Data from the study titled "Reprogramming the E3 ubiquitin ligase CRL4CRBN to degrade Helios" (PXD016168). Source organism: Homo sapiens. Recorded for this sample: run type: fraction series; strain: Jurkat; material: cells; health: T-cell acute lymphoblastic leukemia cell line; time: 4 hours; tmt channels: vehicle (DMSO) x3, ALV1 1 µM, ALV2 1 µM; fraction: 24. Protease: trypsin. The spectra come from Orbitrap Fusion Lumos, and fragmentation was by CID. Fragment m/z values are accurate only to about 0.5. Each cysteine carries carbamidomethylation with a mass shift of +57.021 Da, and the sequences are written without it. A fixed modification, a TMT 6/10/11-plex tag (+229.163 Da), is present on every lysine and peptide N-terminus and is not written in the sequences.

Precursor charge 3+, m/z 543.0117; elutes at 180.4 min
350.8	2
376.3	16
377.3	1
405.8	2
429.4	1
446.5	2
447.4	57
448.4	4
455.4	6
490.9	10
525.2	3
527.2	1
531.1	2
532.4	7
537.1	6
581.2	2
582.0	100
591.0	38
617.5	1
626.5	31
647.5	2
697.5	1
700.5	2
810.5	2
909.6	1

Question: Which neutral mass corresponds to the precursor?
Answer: Multiplying (m/z − 1.00728) by 3 gives a neutral mass of 1626.013 Da.

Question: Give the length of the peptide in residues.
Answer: The peptide is 12 residues long.

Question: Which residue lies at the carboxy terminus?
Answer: Lysine (K).

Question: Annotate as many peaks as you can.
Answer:
y1: 376.3
y2: 447.4
y4: 647.5
b5: 697.5
b6: 810.5
b6^2: 405.8
b7: 909.6
b8^2: 490.9
b10^2: 591.0
b11^2: 626.5
b7-18^2: 446.5
b9-18^2: 532.4
b10-18^2: 582.0
p-18^3: 537.1
y1 M+1: 377.3
y2 M+1: 448.4

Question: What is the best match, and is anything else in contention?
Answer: GPALELVATVAK
ID confidence: 99%